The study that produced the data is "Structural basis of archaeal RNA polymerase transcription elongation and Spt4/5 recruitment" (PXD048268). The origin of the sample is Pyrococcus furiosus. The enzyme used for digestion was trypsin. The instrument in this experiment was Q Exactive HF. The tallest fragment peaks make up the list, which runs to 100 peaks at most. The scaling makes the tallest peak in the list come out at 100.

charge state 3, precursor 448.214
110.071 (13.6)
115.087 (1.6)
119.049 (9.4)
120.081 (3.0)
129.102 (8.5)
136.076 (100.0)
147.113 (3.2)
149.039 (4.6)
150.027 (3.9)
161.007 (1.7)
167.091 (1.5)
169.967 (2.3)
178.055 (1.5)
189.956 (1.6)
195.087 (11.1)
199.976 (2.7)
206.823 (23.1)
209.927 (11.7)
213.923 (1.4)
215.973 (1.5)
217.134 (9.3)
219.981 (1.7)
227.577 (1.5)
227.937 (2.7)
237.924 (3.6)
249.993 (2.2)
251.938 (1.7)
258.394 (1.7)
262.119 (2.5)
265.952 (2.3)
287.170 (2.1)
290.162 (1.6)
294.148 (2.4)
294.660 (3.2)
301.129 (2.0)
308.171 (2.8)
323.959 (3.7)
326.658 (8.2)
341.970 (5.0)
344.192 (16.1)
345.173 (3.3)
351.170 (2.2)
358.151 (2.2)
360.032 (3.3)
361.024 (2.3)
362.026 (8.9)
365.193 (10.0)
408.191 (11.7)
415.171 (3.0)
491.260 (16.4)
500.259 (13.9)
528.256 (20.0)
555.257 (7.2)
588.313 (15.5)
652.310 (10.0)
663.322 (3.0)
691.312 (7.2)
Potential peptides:
1. HGIGYYPFGGM[+15.9949]K, almost certain
Modified residues: oxidation on M11
Chemical formula: C63H87N15O16S
Theoretical neutral mass: 1341.6176 Da
Share of listed intensity explained: 70%
Bonds covered: 10 of 11
Source protein: NADP-dependent glyceraldehyde-3-phosphate dehydrogenase (PFDSM3638_03760, A0A5C0XP32)
Protein positions: 460-471
Species: Pyrococcus furiosus
Observed mass: 1341.620 Da
Residues whose order the peaks leave open: H1-G2
Ions assigned: 110.071 imm H, 120.081 imm F, 129.102 y1-H2O, 136.076 imm Y, 147.113 y1, 167.091 a2, 195.087 b2, 262.119 int. FGG, 287.170 y3-CH4SO, 290.162 b3-H2O, 294.148 y2, 294.660 y6-CH4SO^2, 308.171 b3, 326.658 y6^2, 344.192 y4-CH4SO, 351.170 y3, 365.193 b4, 408.191 y4, 491.260 y5-CH4SO, 500.259 a5, 528.256 b5, 555.257 y5, 588.313 y6-CH4SO, 652.310 y6, 663.322 a6, 691.312 b6